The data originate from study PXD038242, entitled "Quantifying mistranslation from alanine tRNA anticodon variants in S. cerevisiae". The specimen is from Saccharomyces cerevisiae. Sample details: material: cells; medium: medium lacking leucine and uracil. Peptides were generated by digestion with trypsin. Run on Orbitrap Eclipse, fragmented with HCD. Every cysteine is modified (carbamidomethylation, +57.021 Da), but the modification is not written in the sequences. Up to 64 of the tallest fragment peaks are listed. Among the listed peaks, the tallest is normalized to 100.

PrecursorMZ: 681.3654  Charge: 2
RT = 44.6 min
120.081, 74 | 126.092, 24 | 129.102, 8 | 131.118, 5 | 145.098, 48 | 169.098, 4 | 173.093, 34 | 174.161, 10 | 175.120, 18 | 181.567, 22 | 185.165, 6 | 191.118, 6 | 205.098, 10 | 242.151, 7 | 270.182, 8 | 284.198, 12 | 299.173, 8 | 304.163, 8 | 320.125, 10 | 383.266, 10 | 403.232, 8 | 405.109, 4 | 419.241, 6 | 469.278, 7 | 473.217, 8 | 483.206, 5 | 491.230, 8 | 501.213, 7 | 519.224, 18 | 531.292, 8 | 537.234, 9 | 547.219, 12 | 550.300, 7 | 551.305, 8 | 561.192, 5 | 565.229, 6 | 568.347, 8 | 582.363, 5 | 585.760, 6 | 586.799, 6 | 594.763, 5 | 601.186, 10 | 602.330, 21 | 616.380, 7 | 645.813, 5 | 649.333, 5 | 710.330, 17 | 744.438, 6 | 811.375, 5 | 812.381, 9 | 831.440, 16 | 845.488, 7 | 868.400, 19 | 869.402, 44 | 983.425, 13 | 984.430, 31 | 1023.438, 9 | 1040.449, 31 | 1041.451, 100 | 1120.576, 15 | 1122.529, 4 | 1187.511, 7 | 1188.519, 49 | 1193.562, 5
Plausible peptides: {"LQNDFQSLK[Acetyl]AR": 0.90}
Mods: acetylation on K9
Monoisotopic mass: 1360.7099 Da
Precursor mass error: +4.6 ppm
Matched intensity: 16%
Protein: HDA1 complex subunit 2 (HDA2, Q06629)
Protein positions: 618-628
Organism: Saccharomyces cerevisiae
Stretches of unproven order: L1-Q2, N3-F5, S7-A10
Fragment matches: 120.081 -> immonium F, 126.092 -> immonium K(ac)-NH3, 175.120 -> y1, 1120.576 -> y9, 242.151 -> b2, 616.380 -> y5, 744.438 -> y6